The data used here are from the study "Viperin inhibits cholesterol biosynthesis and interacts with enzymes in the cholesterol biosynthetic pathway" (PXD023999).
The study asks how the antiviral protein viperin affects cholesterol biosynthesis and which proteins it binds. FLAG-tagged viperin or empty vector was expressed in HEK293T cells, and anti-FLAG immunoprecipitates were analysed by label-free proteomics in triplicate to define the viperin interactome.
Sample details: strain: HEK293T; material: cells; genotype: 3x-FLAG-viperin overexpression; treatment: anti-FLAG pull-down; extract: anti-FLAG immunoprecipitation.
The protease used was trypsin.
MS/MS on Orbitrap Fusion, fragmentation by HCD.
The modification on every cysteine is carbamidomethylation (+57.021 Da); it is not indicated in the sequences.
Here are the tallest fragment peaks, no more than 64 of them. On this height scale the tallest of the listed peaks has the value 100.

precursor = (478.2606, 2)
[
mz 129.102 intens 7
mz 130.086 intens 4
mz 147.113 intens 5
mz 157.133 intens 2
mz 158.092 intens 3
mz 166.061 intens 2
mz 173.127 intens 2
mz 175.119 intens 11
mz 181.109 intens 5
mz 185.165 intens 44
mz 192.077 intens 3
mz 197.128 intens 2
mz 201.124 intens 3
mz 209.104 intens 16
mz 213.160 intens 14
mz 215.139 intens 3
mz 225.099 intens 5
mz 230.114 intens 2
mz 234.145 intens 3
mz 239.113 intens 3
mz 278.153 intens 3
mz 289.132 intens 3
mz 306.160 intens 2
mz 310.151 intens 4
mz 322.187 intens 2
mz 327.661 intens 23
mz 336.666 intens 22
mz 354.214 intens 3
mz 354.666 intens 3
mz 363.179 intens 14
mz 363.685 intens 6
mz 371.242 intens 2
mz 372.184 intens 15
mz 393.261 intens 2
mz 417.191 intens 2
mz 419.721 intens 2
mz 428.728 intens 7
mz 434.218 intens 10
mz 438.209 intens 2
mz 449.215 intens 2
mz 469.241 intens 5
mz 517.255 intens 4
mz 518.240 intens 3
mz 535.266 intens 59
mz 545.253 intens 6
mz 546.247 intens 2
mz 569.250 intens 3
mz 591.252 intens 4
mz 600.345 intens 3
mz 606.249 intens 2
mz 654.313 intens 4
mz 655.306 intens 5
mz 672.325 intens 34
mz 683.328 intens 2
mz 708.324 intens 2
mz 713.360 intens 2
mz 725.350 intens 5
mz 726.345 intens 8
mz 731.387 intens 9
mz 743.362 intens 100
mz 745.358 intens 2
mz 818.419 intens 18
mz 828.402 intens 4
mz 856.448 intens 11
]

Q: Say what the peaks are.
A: 175.119 -> y1 +R; 306.160 -> y2 +M; 434.218 -> y3 +Q; 535.266 -> y4 +T; 672.325 -> y5 +H; 336.666 -> y5++; 743.362 -> y6 +A; 372.184 -> y6++; 856.448 -> y7 +I; 428.728 -> y7++; 213.160 -> b2 +VI; 158.092 -> y1-NH3; 289.132 -> y2-NH3; 417.191 -> y3-NH3; 517.255 -> y4-H2O; 518.240 -> y4-NH3; 654.313 -> y5-H2O; 327.661 -> y5-H2O++; 725.350 -> y6-H2O; 363.179 -> y6-H2O++; 419.721 -> y7-H2O++; 185.165 -> a2; 181.109 -> int AH-CO; 209.104 -> int AH; 230.114 -> int TQ; 239.113 -> int HT; 310.151 -> int AHT; 322.187 -> int IAH; 438.209 -> int AHTQ

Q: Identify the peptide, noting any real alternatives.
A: {"VIAHTQMR": "firm, 99%"}